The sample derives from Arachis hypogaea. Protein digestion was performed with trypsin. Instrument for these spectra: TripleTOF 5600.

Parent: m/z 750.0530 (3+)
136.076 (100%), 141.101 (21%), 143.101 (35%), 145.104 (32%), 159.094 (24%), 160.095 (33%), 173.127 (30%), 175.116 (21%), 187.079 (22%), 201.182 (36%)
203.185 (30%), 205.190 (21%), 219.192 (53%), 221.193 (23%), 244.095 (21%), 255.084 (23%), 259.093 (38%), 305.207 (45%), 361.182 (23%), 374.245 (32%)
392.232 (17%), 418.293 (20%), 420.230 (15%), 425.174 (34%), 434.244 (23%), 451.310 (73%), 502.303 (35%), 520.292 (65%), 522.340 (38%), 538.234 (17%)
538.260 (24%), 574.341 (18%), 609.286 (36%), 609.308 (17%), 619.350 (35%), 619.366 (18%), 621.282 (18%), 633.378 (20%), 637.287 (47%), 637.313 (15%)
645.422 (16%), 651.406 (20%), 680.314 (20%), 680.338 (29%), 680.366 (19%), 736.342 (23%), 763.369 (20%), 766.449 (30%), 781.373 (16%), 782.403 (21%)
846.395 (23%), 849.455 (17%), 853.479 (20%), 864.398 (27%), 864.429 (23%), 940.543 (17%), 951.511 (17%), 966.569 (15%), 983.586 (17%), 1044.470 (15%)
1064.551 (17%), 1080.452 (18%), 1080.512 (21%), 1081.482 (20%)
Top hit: [+42.0106]-ASSHLAATTESLALAMEAK[+304.2054], probability 0.99
Modifications: acetylation on the N-terminus and an iTRAQ 8-plex tag on K19
Molecular formula: C89[13C]7H162N25[15N]O33S
Calculated monoisotopic mass: 2247.1724 Da
Matched intensity: 20%
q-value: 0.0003
Measured neutral mass: 2247.137 Da
Residues the ladder does not order: A1-H4, T9-E10, S11-A13, A15-M16, E17-A18
Peak labels: [(425.174, "b4"), (451.310, "y1"), (538.260, "b5"), (609.308, "b6"), (619.366, "y9^2"), (633.378, "y3-18"), (651.406, "y3"), (680.338, "b7"), (763.369, "b8-18"), (781.373, "b8"), (853.479, "y5"), (864.429, "b9-18"), (966.569, "y6"), (1080.512, "b11-18")]